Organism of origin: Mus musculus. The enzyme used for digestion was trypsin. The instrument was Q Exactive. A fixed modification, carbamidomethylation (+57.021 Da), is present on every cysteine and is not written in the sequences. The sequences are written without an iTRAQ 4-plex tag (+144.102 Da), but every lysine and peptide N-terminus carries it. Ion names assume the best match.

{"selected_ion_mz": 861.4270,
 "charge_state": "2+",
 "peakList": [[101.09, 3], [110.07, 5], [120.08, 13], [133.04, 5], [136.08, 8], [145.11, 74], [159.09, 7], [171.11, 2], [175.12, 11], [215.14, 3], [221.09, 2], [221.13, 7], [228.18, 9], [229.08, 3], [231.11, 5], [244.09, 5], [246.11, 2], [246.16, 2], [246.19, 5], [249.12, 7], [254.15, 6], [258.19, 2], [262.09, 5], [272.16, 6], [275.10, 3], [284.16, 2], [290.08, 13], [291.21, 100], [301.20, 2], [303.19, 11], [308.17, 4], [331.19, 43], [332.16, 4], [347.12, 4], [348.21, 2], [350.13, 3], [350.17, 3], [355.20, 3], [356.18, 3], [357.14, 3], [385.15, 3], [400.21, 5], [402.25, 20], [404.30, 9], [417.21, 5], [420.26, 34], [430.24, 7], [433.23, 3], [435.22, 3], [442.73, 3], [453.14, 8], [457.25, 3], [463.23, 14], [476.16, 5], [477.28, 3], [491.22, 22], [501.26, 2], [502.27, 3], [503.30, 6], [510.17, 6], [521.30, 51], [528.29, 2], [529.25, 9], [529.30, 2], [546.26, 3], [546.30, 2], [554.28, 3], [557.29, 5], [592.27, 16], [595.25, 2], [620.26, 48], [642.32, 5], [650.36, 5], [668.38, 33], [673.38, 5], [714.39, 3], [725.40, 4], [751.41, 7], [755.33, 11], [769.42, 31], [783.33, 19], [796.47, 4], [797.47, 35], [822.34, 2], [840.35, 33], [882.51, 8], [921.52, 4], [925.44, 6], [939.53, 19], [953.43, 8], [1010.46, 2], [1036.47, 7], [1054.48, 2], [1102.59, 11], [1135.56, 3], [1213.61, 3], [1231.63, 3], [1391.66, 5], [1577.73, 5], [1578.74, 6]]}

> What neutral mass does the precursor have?
Applying (m/z − 1.00728) × 2 yields 1720.839 Da.

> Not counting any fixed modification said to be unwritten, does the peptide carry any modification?
None to report.

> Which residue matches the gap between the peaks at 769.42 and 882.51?
Between the peaks lies a gap of 113.09, matching leucine or isoleucine (L/I), for which the residue mass is 113.08.

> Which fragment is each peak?
120.08 → imm F
133.04 → imm C(cam)
136.08 → imm Y
145.11 → intact tag
159.09 → imm W
171.11 → internal GL
215.14 → internal LT
221.09 → internal YG
221.13 → internal TF-CO
231.11 → internal TF-H2O
249.12 → internal TF
254.15 → internal GLT-H2O
262.09 → internal CE-CO
272.16 → internal GLT
290.08 → internal CE
291.21 → y1
303.19 → a1
331.19 → b1
332.16 → internal TFT-H2O
350.13 → internal EYG
350.17 → internal TFT
402.25 → y2-H2O
420.26 → y2
435.22 → internal YGLT
453.14 → internal CEY
463.23 → a2
491.22 → b2
503.30 → y3-H2O
510.17 → internal CEYG
521.30 → y3
592.27 → a3
620.26 → b3
650.36 → y4-H2O
668.38 → y4
751.41 → y5-H2O
755.33 → a4
769.42 → y5
783.33 → b4
822.34 → b5-H2O
840.35 → b5
882.51 → y6
921.52 → y7-H2O
925.44 → a6
939.53 → y7
953.43 → b6
1036.47 → b7-H2O
1054.48 → b7
1102.59 → y8
1213.61 → y9-H2O
1231.63 → y9
1391.66 → y10

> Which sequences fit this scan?
WCEYGLTFTEK, probability 99%

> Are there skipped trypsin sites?
None.

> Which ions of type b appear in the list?
b1, b2, b3, b4, b5, b6 and b7.

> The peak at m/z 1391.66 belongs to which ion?
Identity of m/z 1391.66: y10 - the last 10 residues (CEYGLTFTEK), charge 1+.

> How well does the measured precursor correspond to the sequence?
The m/z should be 861.4260 in theory, so the error is +1.2 ppm.